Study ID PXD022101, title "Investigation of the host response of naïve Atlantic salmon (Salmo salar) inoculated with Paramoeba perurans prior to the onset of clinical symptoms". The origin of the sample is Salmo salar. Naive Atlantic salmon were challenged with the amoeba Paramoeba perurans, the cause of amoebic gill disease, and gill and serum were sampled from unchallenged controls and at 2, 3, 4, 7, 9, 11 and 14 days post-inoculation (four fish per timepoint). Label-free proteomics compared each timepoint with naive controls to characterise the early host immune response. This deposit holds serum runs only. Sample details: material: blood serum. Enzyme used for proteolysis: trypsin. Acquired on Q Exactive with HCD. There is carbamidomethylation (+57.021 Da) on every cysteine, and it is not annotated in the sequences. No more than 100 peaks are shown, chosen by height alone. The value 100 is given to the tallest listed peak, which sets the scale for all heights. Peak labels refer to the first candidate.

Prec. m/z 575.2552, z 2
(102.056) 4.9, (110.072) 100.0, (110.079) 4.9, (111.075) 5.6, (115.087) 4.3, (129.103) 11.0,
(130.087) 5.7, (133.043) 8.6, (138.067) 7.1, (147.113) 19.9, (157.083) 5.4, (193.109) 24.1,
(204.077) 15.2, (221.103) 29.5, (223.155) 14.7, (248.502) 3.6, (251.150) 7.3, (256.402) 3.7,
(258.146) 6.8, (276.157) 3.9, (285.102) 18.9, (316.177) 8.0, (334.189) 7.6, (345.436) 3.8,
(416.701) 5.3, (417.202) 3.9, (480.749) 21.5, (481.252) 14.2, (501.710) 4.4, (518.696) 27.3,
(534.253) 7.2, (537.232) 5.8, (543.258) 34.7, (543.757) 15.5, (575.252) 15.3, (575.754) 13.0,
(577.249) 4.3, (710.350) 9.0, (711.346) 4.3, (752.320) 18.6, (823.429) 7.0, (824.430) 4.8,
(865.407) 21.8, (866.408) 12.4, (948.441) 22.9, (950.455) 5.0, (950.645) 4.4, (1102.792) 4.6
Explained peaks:
147.113: y1
276.157: y2
537.232: y4
752.320: y7
865.407: y8
285.102: b2
129.103: y1-H2O
130.087: y1-NH3
258.146: y2-H2O
948.441: y9-CH4SO
221.103: b2-CH4SO
334.189: b3-CH4SO
543.258: p-CH4SO^2
575.252: p^2
102.056: imm. E
110.072: imm. H
133.043: imm. C(cam)
111.075: imm. H M+1
543.757: p-CH4SO^2 M+1
575.754: p^2 M+1
866.408: y8 M+1
Leading candidate: HM[+15.9949]ISGACTEK, almost certain, 99%
Mods: oxidation on M2 | Calculated monoisotopic mass: 1148.4954 Da | Mass error: +0.4 ppm | Matched intensity: 62% | Bond coverage: 5 of 9 | Residues whose order the peaks leave open: H1-M2, S4-A6, C7-T8